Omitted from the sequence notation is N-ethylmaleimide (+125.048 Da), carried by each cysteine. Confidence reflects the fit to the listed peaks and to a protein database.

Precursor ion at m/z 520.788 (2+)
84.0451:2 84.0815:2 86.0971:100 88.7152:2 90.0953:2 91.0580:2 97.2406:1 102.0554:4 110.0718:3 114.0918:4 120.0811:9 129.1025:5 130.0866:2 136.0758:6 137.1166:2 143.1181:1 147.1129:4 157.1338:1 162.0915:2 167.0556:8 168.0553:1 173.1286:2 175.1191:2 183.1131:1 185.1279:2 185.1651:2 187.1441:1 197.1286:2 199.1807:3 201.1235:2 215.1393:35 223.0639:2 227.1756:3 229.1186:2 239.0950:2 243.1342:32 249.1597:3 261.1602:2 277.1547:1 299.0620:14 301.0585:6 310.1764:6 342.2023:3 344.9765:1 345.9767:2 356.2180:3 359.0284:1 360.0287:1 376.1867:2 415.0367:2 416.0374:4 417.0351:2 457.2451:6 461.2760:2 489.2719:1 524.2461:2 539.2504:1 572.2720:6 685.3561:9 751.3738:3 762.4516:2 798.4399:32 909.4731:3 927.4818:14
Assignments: {"immonium E-H2O": 84.0451, "immonium K-NH3": 84.0815, "immonium L/I": 86.0971, "immonium E": 102.0554, "immonium F": 120.0811, "y1-H2O": 129.1025, "y1-NH3": 130.0866, "immonium Y": 136.0758, "y1": 147.1129, "int(LL-CO)": 199.1807, "int(LD-CO)": 201.1235, "a2": 215.1393, "int(LL)": 227.1756, "int(LD)": 229.1186, "b2": 243.1342, "y2": 310.1764, "int(LLD)": 342.2023, "b3": 356.2180, "int(LDF)": 376.1867, "y3": 457.2451, "int(LLDF)": 489.2719, "int(LDFY)": 539.2504, "y4": 572.2720, "y5": 685.3561, "y6": 798.4399, "y7-H2O": 909.4731, "y7": 927.4818}
Peptide call: IELLDFYK (99%)
Theoretical neutral mass: 1039.5590 Da
Source protein: DNA primase large subunit (Prim2, Q9VPH2)
Location: 190-197
Taxon: Drosophila melanogaster
Observed mass: 1039.561 Da

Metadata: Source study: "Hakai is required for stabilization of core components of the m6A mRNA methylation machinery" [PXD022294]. The origin of the sample is Drosophila melanogaster. The sample: strain: S2R+; material: cells; silac mix: Hakai knockdown (heavy) vs lacZ control knockdown (light), forward. Digestion was done with trypsin. Mass spectrometer Q Exactive Plus, fragmentation HCD.